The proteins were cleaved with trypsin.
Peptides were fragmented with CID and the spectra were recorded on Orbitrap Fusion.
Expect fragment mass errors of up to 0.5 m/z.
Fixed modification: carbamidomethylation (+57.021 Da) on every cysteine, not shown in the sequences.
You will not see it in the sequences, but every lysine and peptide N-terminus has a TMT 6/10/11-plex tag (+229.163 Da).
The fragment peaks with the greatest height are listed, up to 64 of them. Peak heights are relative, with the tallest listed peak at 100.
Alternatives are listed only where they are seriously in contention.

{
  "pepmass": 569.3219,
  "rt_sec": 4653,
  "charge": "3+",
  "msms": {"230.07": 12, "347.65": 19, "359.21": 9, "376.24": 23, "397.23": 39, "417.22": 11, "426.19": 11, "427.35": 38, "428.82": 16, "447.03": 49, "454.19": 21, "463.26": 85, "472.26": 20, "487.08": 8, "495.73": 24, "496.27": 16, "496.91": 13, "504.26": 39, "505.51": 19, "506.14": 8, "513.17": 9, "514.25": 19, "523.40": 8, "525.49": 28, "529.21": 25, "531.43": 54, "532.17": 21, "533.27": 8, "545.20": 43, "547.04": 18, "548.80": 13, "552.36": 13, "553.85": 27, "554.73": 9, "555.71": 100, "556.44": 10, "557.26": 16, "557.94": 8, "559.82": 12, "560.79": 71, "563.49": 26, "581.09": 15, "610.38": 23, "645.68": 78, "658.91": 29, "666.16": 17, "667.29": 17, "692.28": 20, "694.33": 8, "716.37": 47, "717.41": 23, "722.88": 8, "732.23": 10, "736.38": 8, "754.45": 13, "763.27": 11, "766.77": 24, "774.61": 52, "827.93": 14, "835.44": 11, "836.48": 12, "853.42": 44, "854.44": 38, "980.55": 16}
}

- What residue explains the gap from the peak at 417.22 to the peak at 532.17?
  They sit 114.95 apart, and that matches aspartate (D) (residue mass 115.03).

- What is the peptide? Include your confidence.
  YIFTVHALDIER
Probability: 99%

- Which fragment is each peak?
  417.22 (y3), 532.17 (y4), 716.37 (y6), 427.35 (y7++), 506.14 (b2), 754.45 (b4), 495.73 (b6++), 531.43 (b7++), 645.68 (b9++), 766.77 (b11++), 514.25 (y4-H2O), 736.38 (b4-H2O), 835.44 (b5-H2O or y7-H2O), 853.42 (y7 or b5), 563.49 (precursor-H2O+++), 533.27 (y4 isotope), 717.41 (y6 isotope)

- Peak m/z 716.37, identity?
  The ion observed at m/z 716.37 is y6. It represents the last 6 residues (ALDIER), charge 1+.

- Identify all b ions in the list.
  b2, b4, b6, b7, b9 and b11.